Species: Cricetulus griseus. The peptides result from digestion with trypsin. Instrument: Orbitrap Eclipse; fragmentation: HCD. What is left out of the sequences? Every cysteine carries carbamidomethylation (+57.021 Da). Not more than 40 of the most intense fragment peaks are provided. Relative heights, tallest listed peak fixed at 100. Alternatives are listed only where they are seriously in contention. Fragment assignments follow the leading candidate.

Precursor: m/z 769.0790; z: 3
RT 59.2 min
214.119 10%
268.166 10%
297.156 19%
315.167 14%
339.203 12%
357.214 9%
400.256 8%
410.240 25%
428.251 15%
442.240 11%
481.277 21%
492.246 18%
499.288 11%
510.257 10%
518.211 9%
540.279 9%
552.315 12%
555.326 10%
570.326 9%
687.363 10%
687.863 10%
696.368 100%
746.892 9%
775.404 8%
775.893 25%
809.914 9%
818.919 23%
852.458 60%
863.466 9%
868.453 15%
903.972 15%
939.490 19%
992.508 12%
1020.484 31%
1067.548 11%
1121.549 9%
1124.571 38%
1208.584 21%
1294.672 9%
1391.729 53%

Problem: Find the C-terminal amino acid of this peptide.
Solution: Lysine (K)

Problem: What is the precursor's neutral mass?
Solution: 2304.215 Da, obtained as 3 × (m/z − 1.00728).

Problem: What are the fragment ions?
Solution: {"442.240": "y4", "555.326": "y5", "852.458": "y8", "1067.548": "y10", "1124.571": "y11", "1294.672": "y13", "1391.729": "y14", "696.368": "y14^2", "746.892": "y15^2", "775.404": "y16^2", "818.919": "y17^2", "868.453": "y18^2", "903.972": "y19^2", "939.490": "y20^2", "214.119": "b3", "315.167": "b4", "428.251": "b5", "499.288": "b6", "570.326": "b7", "687.363": "y14-H2O^2", "809.914": "y17-H2O^2", "297.156": "b4-H2O", "410.240": "b5-H2O", "481.277": "b6-H2O", "552.315": "b7-H2O", "400.256": "a5", "268.166": "PGL internal", "357.214": "AATL internal", "540.279": "PGLGSQ internal", "687.863": "y14-H2O^2 13C"}

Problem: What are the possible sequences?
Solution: AAATLAAVSGTPGLGSQPAELGTHK (confident, 99%)

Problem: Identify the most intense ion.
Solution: The ion y14^2 gives the peak at m/z 696.368; it corresponds to the last 14 residues (PGLGSQPAELGTHK), charge 2+.